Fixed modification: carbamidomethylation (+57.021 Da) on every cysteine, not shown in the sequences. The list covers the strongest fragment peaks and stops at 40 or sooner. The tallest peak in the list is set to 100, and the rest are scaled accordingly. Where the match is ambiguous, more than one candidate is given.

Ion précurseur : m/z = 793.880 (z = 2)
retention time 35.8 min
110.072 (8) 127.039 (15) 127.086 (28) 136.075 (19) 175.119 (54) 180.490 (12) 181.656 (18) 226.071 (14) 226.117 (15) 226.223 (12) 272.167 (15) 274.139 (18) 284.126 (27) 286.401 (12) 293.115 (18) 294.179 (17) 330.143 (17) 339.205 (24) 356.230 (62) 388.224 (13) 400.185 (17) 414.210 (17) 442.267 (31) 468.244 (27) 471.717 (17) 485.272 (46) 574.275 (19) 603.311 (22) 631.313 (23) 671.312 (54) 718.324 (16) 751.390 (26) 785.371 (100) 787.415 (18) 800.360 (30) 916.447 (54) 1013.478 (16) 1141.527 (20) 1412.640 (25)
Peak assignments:
y1 +R: 175.119
y8: 787.415
y9 +E: 916.447
b3 +RQE: 414.210
b6 +AAD: 671.312
b7 +E: 800.360
b9^2 +AA: 471.717
b10 +A: 1013.478
b11 +Q: 1141.527
b14 +VGD: 1412.640
y3-NH3: 330.143
prec-NH3^2: 785.371
int QEAA: 400.185
Possible identities:
  RQEAADEAAAQVGDR, probability 99%
PTMs: none
Chemical formula: C62H103N23O26
Theoretical neutral mass: 1585.7445 Da
Matched intensity: 44%
Backbone bonds with an ion: 7 of 14
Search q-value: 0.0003
Protein: Probable short-chain type dehydrogenase/reductase (fabG5, I6YEB6)

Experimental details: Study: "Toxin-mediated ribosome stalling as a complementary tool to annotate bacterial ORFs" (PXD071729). The sample was sourced from Mycobacterium tuberculosis H37Rv. enzyme=trypsin. Instrument of acquisition: Orbitrap Eclipse.